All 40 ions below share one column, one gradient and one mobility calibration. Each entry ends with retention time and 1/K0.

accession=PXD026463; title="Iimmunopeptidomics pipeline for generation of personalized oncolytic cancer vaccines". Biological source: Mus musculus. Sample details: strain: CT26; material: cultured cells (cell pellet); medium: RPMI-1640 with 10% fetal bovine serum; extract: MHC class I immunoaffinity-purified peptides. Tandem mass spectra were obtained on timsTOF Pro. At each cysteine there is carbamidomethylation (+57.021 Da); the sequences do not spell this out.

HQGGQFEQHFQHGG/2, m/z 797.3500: 9.6 min, 1/K0 1.077
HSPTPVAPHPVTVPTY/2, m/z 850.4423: 16.9 min, 1/K0 1.110
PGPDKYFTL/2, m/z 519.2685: 21.0 min, 1/K0 0.873
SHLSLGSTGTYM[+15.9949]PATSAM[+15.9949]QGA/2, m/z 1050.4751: 16.4 min, 1/K0 1.213
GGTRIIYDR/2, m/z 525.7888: 11.8 min, 1/K0 0.908
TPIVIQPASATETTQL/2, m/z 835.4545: 23.9 min, 1/K0 1.113
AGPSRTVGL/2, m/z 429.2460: 11.9 min, 1/K0 0.797
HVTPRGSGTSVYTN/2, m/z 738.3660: 9.6 min, 1/K0 1.022
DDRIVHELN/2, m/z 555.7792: 17.6 min, 1/K0 0.899
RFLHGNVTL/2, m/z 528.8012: 15.7 min, 1/K0 0.892
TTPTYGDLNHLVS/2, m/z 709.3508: 20.2 min, 1/K0 1.025
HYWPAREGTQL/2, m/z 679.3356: 14.4 min, 1/K0 0.989
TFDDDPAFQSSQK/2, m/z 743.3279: 15.9 min, 1/K0 1.016
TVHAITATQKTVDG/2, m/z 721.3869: 10.8 min, 1/K0 1.033
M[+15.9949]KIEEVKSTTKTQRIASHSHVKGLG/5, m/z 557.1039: 9.9 min, 1/K0 0.923
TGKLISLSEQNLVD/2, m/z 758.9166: 21.3 min, 1/K0 1.041
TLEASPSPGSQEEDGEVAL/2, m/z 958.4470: 21.2 min, 1/K0 1.148
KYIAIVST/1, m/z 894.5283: 16.0 min, 1/K0 1.015
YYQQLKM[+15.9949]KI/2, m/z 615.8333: 12.0 min, 1/K0 0.993
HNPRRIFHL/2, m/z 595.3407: 10.3 min, 1/K0 0.955
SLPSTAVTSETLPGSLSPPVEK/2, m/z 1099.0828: 22.8 min, 1/K0 1.257
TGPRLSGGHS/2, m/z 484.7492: 10.5 min, 1/K0 0.847
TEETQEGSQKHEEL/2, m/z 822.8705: 8.5 min, 1/K0 1.077
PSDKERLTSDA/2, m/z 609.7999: 9.6 min, 1/K0 0.930
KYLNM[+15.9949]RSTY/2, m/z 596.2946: 9.6 min, 1/K0 0.928
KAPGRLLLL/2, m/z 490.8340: 19.7 min, 1/K0 0.868
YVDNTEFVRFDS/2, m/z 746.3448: 20.9 min, 1/K0 1.037
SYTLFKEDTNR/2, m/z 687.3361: 14.0 min, 1/K0 1.019
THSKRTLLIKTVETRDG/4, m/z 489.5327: 9.9 min, 1/K0 0.855
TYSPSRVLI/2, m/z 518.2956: 18.0 min, 1/K0 0.879
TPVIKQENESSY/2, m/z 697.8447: 12.7 min, 1/K0 1.010
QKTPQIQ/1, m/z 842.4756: 10.7 min, 1/K0 1.081
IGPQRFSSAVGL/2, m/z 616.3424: 19.9 min, 1/K0 0.937
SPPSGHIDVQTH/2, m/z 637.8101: 10.5 min, 1/K0 0.968
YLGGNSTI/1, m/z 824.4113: 16.6 min, 1/K0 1.088
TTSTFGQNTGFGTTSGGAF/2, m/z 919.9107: 23.2 min, 1/K0 1.139
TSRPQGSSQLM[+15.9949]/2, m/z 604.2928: 8.4 min, 1/K0 0.911
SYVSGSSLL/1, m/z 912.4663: 21.7 min, 1/K0 1.035
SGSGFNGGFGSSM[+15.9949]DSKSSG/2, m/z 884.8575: 12.8 min, 1/K0 1.099
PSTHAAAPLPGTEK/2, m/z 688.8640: 12.3 min, 1/K0 0.998